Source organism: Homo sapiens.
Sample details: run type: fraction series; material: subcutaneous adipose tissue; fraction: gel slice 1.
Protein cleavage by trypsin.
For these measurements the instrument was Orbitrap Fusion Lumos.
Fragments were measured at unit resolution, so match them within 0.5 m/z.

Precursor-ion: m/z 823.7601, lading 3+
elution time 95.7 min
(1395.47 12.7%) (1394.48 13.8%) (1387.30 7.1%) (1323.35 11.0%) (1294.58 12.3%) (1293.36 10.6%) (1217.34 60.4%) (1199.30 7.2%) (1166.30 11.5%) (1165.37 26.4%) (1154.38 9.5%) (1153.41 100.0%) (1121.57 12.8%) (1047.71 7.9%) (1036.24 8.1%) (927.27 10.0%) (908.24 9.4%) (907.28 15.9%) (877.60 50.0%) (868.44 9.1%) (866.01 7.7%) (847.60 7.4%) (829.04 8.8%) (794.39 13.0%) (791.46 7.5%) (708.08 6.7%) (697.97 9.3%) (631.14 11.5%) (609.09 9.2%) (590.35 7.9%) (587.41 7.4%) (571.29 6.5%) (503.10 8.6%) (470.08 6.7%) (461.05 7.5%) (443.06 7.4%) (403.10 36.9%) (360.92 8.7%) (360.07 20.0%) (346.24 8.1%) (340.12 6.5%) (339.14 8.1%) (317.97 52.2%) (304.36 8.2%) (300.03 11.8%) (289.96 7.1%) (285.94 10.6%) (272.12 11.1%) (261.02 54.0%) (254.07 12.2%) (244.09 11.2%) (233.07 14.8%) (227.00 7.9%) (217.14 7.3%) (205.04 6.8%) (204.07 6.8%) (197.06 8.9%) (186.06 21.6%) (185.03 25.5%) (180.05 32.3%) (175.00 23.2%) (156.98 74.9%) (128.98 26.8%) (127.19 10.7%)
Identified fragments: 175.00 is y_1, 503.10 is y_4, 631.14 is y_5, 794.39 is y_6, 907.28 is y_7, 1036.24 is y_8, 1165.37 is y_9, 1293.36 is y_10, 1394.48 is y_11, 697.97 is y_11 2+, 829.04 is y_13 2+, 877.60 is y_14 2+, 1199.30 is y_20 2+, 185.03 is b_2, 272.12 is b_3, 180.05 is b_4 2+, 868.44 is y_14-H2O 2+, 254.07 is b_3-H2O, 470.08 is b_5-H2O, 708.08 is b_13-H2O 2+, 156.98 is a_2, 244.09 is a_3, 908.24 is y_7 M+1, 1166.30 is y_9 M+1, 1395.47 is y_11 M+1
Rank 1: ALSSEGK[+43.0058]PYVTKEELYQNLTR
Probability: 85%
Other candidates: n/a
Chemical formula: C108H173N29O37 | Calculated monoisotopic mass: 2468.2547 Da | Precursor error: +1.5 ppm | Matched intensity: 40% | Protein: Spectrin alpha chain, non-erythrocytic 1 (SPTAN1, Q13813) | Protein positions: 2415-2435 | Protein's organism: Homo sapiens | Precursor neutral mass: 2468.258 Da | Order not shown by the fragments: E5-K7, Y9-V10, N18-T20